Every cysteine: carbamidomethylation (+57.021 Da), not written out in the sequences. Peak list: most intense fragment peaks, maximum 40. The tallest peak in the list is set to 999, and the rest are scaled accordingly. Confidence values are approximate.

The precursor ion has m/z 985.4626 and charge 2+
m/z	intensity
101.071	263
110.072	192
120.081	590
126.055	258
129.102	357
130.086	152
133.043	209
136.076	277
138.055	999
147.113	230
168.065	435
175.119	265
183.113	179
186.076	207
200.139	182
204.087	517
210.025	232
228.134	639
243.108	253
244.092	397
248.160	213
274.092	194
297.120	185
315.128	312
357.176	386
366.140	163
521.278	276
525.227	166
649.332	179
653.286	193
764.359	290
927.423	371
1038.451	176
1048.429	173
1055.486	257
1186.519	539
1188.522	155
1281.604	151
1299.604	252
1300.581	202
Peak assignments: 101.07 = imm Q, 129.10 = y1-H2O, 130.09 = y1-NH3, 133.04 = imm C(cam), 136.08 = imm Y, 147.11 = y1, 200.14 = a2, 228.13 = b2, 243.11 = int. NQ, 244.09 = int. NE, 248.16 = y2, 297.12 = int. NEA-H2O, 315.13 = int. NEA, 357.18 = b3, 521.28 = y4, 525.23 = b5-NH3, 649.33 = y5, 653.29 = b6-NH3, 764.36 = y6, 927.42 = y7, 1038.45 = y8-NH3, 1055.49 = y8, 1186.52 = y9, 1281.60 = y10-H2O, 1299.60 = y10
Peptide: INEANQLMQYDQCLTK picked at isotope +1
Probability: 90%
Modified residues: only the fixed ones; Monoisotopic mass: 1967.9081 Da; Cleavages seen: 11 of 15; Protein's organism: Homo sapiens; Precursor neutral mass: 1968.911 Da (M+1 peak); Residues the ladder does not order: I1-N2, A4-Q6, C13-L14

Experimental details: Sample: Homo sapiens. The protein sample was treated with trypsin for digestion. Fragmentation method: HCD.